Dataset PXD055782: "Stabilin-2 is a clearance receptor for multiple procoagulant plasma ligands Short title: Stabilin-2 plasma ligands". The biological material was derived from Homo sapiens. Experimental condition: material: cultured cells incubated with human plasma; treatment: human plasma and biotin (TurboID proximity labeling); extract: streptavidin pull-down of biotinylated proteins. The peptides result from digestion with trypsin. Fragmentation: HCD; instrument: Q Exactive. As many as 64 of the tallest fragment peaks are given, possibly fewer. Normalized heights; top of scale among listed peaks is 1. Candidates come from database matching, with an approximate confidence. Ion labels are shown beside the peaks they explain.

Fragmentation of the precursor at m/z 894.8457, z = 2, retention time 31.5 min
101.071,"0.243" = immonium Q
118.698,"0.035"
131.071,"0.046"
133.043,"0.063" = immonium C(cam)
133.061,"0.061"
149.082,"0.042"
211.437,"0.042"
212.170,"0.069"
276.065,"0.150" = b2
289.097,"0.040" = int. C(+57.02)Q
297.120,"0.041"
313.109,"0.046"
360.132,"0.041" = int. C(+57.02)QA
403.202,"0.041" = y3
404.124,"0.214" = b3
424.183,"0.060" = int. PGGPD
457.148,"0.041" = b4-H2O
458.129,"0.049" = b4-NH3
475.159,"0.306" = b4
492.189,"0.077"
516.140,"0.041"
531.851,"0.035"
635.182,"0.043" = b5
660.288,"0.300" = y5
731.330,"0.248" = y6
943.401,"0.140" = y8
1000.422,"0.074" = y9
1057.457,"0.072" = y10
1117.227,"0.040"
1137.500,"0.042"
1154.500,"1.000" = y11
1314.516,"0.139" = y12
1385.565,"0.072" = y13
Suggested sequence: DC(+57.02)QAC(+57.02)PGGPDAPC(+57.02)NNR
Estimated confidence: confident, 99%
Elemental formula: C67H105N25O27S3; Monoisotopic mass: 1787.6774 Da; Error: -0.3 ppm; Share of listed intensity explained: 84%; Source protein: Stabilin-2 (STAB2, Q8WWQ8); Position in protein: 1958-1973; Protein's organism: Homo sapiens; Residues whose order the peaks leave open: D1-C2, P9-D10, P12-C13, N14-R16